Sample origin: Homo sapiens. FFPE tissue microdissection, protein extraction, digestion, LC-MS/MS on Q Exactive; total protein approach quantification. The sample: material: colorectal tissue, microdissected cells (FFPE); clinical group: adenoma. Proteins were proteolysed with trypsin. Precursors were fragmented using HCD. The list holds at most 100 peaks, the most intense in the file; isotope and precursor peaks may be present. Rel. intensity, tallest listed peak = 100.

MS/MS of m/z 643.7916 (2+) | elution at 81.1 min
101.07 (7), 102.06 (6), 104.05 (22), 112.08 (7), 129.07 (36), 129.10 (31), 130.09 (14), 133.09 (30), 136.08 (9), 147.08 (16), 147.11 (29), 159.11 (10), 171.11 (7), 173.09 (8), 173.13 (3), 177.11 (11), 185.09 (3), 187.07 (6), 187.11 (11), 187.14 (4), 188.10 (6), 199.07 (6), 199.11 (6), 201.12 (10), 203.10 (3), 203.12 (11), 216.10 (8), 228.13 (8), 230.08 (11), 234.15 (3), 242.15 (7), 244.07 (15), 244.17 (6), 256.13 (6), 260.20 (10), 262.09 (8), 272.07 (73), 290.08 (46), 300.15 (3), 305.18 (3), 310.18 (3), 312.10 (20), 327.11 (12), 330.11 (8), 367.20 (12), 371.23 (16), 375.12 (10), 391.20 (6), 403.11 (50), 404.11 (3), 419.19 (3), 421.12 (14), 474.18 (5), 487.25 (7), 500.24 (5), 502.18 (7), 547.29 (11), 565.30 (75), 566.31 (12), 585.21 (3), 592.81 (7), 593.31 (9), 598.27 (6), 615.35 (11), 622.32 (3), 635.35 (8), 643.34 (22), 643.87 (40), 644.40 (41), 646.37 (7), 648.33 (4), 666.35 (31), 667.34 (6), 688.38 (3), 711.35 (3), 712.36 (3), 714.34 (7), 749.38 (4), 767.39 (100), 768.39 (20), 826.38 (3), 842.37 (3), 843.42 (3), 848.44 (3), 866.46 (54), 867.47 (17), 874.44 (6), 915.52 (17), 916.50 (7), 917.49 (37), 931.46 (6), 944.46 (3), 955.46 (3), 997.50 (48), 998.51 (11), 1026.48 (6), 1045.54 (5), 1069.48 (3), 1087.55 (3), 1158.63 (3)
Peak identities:
mz,ion
102.06,a(1)
104.05,immonium M
129.10,y(1)-H2O
130.09,y(1)-NH3
136.08,immonium Y
147.11,y(1)
171.11,int(TP-CO)
173.13,int(VT-CO)
185.09,int(TT-H2O)
199.11,int(TP)
201.12,int(VT)
203.10,int(TT)
256.13,int(PTG)
262.09,a(2)
272.07,b(2)-H2O
290.08,b(2)
300.15,int(TTP)
310.18,y(2)
367.20,y(3)
403.11,b(3)-H2O
421.12,b(3)
502.18,b(4)-H2O
565.30,y(5)
566.31,y(5) iso1
666.35,y(6)
749.38,y(7)-H2O
767.39,y(7)
768.39,y(7) iso1
866.46,y(8)
867.47,y(8) iso1
997.50,y(9)
998.51,y(9) iso1
Peptide call: EC[Carbamidomethyl]MVTTPTGYK
Reliability: 0.99
Theoretical neutral mass: 1285.5683 Da
Error: +0.3 ppm
Protein: Uracil phosphoribosyltransferase homolog (UPRT, Q96BW1)
Organism: Homo sapiens
Neutral mass: 1285.569 Da
Residues whose order the peaks leave open: E1-C2, P7-T8